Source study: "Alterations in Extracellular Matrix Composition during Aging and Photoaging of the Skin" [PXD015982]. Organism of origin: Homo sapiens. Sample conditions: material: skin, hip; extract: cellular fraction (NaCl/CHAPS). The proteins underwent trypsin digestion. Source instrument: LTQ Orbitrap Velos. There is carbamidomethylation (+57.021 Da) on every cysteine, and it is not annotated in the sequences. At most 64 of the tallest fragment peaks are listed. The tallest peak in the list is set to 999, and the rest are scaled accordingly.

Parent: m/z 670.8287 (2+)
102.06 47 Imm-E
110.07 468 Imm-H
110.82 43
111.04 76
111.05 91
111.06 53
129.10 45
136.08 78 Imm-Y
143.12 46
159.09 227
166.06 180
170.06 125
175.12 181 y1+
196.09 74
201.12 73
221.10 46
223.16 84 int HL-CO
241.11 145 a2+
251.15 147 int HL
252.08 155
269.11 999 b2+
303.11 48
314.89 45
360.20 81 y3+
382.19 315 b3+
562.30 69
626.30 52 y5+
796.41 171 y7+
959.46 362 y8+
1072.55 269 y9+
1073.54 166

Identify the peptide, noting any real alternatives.
* MHLYGLHEGQR (high, 99%)